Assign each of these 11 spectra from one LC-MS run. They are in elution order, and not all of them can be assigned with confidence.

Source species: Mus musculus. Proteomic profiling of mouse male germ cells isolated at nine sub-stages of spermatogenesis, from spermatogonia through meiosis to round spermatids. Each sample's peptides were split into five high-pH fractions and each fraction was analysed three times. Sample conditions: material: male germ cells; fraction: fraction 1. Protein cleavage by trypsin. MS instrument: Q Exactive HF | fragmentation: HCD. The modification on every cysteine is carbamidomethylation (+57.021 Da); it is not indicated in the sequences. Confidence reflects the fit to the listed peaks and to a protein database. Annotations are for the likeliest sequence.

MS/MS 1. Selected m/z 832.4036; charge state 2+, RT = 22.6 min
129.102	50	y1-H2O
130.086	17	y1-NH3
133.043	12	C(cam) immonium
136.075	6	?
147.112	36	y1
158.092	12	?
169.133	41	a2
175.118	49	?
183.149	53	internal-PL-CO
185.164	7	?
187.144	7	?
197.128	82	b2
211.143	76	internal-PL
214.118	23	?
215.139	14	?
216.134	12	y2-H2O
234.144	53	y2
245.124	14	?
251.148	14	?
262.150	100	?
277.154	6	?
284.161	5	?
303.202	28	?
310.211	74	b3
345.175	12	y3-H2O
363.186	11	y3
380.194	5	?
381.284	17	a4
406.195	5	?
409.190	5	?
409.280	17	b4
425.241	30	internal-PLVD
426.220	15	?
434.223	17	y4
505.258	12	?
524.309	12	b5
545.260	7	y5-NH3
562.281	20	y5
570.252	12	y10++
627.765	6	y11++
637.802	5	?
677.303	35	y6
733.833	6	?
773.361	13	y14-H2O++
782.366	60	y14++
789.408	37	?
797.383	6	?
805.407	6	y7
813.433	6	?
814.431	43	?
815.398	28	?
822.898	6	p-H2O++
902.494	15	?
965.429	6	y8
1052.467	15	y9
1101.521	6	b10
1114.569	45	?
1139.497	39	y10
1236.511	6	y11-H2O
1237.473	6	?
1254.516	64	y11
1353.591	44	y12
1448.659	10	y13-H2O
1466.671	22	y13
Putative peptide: VPLVDSSCKDQAESK at M+1 [99%]
PTMs: only the fixed ones; Calculated monoisotopic mass: 1661.7931 Da; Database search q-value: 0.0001

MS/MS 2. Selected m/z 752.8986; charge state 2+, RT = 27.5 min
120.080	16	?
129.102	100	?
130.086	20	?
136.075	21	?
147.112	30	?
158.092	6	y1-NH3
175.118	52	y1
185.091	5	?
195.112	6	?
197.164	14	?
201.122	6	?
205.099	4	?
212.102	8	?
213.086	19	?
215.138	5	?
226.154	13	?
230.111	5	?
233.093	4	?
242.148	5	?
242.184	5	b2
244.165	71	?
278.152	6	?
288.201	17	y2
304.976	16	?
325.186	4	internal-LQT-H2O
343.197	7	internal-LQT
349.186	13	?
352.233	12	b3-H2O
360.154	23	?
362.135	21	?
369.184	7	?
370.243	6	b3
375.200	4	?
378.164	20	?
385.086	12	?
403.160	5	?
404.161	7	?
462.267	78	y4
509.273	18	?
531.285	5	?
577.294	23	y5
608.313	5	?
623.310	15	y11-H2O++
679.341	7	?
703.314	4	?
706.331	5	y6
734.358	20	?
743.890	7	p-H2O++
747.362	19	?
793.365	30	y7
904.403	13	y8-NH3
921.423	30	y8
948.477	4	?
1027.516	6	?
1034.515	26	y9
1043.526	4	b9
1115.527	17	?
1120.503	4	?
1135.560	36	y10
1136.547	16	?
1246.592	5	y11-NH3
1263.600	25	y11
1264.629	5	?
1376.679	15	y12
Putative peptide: KLQTLQSEN[+0.9840]SSLR [99%]
PTMs: deamidation on N9; Calculated monoisotopic mass: 1503.7893 Da; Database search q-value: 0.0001

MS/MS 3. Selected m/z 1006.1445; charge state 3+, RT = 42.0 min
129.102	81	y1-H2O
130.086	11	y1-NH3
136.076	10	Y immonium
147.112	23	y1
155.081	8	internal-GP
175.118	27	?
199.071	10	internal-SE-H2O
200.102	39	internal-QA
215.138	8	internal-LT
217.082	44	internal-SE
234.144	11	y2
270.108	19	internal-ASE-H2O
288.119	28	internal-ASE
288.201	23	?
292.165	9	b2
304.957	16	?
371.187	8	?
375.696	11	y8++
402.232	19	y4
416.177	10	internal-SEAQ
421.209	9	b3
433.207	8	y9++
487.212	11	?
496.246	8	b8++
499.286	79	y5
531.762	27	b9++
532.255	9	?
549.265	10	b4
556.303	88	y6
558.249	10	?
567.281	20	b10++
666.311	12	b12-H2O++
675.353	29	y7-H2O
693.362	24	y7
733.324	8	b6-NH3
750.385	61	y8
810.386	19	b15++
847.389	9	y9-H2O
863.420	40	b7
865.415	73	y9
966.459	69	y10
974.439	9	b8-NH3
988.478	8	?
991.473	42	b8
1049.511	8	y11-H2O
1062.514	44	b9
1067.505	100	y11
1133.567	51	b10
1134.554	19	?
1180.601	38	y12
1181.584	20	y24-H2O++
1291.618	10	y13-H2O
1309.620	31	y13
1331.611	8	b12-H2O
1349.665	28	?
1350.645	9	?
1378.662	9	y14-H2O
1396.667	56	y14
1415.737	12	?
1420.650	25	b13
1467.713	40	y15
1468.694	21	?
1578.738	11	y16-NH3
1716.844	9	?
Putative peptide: KYEQSNLQAASEAQASELTTN[+0.9840]GHGPPASK at M+1 [90%]
PTMs: deamidation on N21; Calculated monoisotopic mass: 3014.4217 Da

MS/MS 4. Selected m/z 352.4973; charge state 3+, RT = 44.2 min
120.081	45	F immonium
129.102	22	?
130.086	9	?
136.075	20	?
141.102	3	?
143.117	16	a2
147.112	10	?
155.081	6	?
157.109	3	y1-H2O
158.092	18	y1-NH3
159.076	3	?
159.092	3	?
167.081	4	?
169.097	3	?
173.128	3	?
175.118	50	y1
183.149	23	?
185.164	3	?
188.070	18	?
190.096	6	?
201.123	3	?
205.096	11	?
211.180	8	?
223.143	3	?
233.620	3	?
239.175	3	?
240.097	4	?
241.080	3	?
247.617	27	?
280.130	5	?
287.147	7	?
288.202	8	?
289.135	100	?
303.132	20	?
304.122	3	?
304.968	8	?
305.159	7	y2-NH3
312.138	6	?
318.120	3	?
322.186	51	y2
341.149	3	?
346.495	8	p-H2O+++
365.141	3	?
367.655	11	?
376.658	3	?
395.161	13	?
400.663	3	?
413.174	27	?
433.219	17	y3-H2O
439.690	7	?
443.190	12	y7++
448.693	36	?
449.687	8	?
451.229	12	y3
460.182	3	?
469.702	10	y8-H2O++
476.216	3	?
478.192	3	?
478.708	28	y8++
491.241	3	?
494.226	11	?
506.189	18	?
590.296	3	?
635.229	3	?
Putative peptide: VAPLGEEFR with a calcium ion in place of two protons (+37.947 Da) (unlocalised) [90%]

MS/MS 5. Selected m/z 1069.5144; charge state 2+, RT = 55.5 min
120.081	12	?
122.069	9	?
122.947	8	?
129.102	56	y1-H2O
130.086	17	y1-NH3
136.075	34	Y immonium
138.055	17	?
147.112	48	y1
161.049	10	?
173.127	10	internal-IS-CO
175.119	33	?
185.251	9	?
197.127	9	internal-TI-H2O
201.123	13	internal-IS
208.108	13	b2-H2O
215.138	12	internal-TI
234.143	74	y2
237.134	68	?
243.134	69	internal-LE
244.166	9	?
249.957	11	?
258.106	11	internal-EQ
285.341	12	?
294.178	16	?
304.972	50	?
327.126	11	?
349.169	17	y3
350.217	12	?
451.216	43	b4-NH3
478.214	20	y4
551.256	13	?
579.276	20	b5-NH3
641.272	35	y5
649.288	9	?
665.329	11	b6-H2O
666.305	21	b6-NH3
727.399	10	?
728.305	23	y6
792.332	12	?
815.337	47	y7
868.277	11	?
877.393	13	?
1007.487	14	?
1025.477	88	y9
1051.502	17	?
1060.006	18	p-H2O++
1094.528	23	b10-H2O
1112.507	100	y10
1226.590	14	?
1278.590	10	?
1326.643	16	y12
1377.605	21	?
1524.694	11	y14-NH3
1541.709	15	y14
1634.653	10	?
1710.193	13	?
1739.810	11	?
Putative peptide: QPLEQSQTISPLSSYEDSK at M+1 [99%]
PTMs: none; Calculated monoisotopic mass: 2136.0223 Da; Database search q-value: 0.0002

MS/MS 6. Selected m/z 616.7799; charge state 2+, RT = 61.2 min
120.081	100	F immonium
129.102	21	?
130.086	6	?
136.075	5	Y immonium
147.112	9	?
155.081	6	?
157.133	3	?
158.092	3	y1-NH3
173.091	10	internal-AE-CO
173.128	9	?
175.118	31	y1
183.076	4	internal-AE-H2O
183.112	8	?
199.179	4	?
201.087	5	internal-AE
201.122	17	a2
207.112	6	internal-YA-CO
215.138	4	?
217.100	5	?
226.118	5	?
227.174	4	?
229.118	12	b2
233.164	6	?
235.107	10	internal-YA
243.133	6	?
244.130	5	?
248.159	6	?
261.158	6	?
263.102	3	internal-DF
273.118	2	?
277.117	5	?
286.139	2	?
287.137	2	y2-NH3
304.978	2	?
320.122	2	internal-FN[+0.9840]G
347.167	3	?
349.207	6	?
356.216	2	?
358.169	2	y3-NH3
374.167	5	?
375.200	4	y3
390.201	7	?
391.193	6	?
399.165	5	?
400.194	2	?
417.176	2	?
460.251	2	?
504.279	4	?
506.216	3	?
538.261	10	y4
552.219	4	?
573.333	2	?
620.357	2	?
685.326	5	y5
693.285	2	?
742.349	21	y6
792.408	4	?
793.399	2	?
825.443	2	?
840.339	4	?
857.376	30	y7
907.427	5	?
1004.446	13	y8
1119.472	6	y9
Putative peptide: LDFN[+0.9840]GFYAER [99%]
PTMs: deamidation on N4; Calculated monoisotopic mass: 1231.5510 Da; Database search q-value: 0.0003

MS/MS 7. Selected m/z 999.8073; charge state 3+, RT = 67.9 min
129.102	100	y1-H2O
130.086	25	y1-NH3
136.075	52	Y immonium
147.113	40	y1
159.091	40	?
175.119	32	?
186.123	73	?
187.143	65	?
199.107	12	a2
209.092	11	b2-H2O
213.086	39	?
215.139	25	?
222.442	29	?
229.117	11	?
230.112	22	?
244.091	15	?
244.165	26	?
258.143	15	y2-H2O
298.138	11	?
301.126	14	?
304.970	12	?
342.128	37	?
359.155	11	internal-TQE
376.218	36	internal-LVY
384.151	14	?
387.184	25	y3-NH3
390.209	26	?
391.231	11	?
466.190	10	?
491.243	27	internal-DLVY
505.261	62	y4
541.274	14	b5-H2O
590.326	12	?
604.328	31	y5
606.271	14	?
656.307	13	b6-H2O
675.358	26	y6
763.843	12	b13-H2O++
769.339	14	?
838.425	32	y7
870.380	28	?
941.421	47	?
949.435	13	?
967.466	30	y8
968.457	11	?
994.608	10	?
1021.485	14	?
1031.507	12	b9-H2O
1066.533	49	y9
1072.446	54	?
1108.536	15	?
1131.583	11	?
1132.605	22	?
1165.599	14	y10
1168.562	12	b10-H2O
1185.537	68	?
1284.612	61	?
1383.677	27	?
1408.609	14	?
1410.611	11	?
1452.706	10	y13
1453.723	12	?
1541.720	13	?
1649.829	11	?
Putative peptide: EPGKFDLVYHNEN[+0.9840]GTEVVEYAVTQEK at M+1 [75%]; alternatively EPGKFDLVYHN[+0.9840]ENGTEVVEYAVTQEK at M+1 [15%]

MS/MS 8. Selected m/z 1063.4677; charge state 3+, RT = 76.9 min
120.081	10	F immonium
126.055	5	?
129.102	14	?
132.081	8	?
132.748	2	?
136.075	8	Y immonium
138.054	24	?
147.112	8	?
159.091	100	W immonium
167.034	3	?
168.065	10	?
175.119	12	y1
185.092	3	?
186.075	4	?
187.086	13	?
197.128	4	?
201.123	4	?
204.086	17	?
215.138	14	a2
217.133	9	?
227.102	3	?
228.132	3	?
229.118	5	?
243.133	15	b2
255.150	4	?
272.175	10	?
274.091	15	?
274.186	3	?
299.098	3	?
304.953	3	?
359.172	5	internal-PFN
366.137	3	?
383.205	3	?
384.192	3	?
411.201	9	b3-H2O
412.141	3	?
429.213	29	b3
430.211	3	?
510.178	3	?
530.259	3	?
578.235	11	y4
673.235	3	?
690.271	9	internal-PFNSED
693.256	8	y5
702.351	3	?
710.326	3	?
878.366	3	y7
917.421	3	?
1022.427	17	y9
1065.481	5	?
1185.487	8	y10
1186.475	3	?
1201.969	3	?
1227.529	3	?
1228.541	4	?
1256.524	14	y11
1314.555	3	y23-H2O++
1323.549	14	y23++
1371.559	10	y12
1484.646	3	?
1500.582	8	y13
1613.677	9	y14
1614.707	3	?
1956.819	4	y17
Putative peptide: ELWIPFNSEDSQQLEDAYGSGKDCNER at M+1 [99%]
PTMs: only the fixed ones; Calculated monoisotopic mass: 3186.3836 Da; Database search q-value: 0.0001

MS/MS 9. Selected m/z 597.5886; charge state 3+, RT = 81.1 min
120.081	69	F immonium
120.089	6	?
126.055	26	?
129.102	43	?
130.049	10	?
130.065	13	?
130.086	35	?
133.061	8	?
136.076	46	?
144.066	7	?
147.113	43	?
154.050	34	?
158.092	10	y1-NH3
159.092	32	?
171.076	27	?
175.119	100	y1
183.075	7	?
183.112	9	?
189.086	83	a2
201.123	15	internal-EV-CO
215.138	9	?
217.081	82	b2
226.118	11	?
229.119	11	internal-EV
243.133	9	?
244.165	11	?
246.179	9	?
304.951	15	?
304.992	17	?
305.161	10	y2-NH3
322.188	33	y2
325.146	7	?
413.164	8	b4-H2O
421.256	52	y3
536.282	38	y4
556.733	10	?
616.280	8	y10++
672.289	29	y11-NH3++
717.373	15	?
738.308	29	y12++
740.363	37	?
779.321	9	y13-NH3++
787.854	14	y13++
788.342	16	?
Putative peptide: SEVDEMAVQLDDVFR plus a calcium ion in place of two protons (+37.947 Da), site not determined [90%]

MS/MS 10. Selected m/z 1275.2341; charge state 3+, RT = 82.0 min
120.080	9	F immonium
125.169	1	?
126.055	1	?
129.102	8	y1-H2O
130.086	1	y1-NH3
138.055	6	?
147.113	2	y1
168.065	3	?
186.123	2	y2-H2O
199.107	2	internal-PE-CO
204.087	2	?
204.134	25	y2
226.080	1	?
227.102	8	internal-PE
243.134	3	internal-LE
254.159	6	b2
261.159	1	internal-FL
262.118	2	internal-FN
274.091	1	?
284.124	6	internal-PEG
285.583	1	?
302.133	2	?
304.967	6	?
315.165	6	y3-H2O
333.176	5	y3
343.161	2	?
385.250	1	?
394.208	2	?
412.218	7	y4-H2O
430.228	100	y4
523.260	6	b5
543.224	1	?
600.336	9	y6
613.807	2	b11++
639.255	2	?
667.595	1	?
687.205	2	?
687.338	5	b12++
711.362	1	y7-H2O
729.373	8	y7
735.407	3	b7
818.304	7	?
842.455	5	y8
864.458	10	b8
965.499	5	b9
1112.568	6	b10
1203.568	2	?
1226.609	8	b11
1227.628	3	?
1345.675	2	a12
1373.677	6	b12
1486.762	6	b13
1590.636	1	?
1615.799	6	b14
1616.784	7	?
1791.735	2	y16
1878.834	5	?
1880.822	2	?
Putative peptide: RPPGDVLETFNFLENADDSDEEENDMIEGIPEGK at M+2 [95%]
PTMs: none; Calculated monoisotopic mass: 3820.6898 Da; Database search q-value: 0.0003

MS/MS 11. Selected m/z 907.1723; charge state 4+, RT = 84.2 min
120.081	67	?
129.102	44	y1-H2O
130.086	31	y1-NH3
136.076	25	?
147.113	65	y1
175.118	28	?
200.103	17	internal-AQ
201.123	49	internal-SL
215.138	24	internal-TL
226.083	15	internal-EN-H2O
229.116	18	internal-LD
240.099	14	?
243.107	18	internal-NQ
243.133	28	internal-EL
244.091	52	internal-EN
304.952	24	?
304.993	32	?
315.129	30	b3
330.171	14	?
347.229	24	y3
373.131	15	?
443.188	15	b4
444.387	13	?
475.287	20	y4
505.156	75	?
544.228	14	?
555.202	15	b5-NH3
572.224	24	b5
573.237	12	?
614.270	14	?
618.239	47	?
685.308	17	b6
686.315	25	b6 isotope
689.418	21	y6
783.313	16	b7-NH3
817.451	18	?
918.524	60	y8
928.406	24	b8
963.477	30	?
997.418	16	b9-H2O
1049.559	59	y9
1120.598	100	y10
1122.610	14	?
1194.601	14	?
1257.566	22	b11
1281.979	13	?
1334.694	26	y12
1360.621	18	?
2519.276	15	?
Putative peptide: AENQELDQSLELMDQESEAQDVAMTQTLQSLK at M+3 [90%]
PTMs: none; Calculated monoisotopic mass: 3621.6662 Da; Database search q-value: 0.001